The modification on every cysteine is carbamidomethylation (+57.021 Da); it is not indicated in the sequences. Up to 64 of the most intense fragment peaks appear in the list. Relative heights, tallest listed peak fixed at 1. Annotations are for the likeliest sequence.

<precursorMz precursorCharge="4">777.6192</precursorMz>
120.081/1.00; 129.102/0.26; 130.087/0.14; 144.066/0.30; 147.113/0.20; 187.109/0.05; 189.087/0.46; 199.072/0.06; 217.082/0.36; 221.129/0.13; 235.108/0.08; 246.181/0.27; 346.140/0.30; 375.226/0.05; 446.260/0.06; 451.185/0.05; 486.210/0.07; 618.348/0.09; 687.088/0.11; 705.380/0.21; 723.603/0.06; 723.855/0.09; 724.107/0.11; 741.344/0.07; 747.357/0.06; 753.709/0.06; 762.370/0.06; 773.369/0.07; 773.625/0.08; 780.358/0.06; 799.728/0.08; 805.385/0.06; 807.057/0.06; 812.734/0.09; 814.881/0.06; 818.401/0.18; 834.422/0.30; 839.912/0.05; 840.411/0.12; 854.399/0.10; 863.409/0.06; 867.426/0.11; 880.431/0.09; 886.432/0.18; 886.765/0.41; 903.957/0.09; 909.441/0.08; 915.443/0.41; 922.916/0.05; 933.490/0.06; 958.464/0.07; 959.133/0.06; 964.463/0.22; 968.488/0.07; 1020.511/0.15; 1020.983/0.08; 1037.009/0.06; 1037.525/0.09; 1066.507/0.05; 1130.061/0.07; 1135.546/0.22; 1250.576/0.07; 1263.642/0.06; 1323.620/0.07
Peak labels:
147.113 → y1
246.181 → y2
375.226 → y3
446.260 → y4
618.348 → y6
705.380 → y7
834.422 → y8
933.490 → y9
1020.511 → y10
1135.546 → y11
1263.642 → y12
839.912 → y16^2+
903.957 → y17^2+
968.488 → y18^2+
1037.009 → y19^2+
1130.061 → y21^2+
753.709 → y21^3+
818.401 → y23^3+
867.426 → y24^3+
886.432 → y25^3+
915.443 → y26^3+
964.463 → y27^3+
723.603 → y27^4+
217.082 → b2
451.185 → b4
922.916 → b17^2+
129.102 → y1-H2O
130.087 → y1-NH3
723.855 → y14-NH3^2+
199.072 → b2-H2O
346.140 → b3-H2O
189.087 → a2
773.369 → precursor-NH3^4+
187.109 → int(SV)
235.108 → int(FS)
120.081 → immonium F
773.625 → precursor-NH3^4+ isotope
886.765 → y25^3+ isotope
Likeliest peptide: DTFSGFGHSVHEKSQEAKDSVESTAAEVK
Est. probability: 0.99
Modifications: none
Calculated monoisotopic mass: 3106.4480 Da
Error: -0.1 ppm
Share of listed intensity explained: 75%
Bonds covered: 21 of 28
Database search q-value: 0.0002
From protein: Ankyrin-1-like isoform X1 (LOC113497879, A0A7E5VYS0)
Protein positions: 2263-2291
Organism: Trichoplusia ni
Stretches of unproven order: D1-T2, G7-H8, S9-V10, S14-A17, T24-A25

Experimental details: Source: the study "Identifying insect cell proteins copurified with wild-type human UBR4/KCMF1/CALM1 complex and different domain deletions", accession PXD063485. Taxonomy: Trichoplusia ni. Protease for the digest: Asp-N. Fragmentation was carried out by HCD, with Orbitrap Exploris 480 as the instrument.